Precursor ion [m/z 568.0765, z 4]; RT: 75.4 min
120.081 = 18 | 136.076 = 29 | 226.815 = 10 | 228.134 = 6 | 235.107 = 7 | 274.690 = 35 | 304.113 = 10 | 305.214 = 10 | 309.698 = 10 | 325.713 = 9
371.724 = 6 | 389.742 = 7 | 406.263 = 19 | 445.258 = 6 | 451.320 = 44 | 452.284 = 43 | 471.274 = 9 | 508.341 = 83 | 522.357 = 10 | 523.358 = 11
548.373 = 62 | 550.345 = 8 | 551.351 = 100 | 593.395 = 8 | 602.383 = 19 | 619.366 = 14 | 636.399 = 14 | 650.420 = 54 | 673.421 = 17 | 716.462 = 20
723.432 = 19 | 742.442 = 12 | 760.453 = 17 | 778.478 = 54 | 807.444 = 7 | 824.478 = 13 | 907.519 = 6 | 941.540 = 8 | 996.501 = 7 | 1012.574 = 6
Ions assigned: immonium F = 120.08, y_2²⁺ = 274.69, tag ion = 305.21, b_1 = 406.26, y_1 = 451.32, y_2 = 548.37, b_3 = 602.38, b_4 = 673.42, y_4 = 716.46, b_5-H2O = 742.44, b_5 = 760.45, b_6 = 907.52
Candidate: (tmtpro)-TPVASFQGGFASVPAPK(tmtpro)
Estimated probability: 0.99
Mods: a TMTpro tag on the N-terminus and a TMTpro tag on K17 | Molecular formula: C93[13C]14H167N21[15N]4O28 | Share of listed intensity explained: 33% | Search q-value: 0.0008 | Species: Bdellovibrio bacteriovorus | Measured neutral mass: 2268.277 Da
Probably co-isolated: (tmtpro)-FVVQYATDSMTSQGK(tmtpro) [z=4] - y_2 = 508.34, b_2 = 551.35, y_3 = 636.40, b_3 = 650.42, y_4 = 723.43, b_4 = 778.48, y_5 = 824.48, b_5 = 941.54, b_6 = 1012.57

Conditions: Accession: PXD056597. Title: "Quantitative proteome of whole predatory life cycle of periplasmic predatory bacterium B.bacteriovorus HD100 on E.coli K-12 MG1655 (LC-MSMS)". The sample was taken from Bdellovibrio bacteriovorus HD100. Experimental condition: strain: HD100 and K-12 MG1655; material: cell pellet; genotype: wild type; medium: Ca/HEPES buffer. Proteins were digested with trypsin. Data were collected on Orbitrap Fusion Lumos.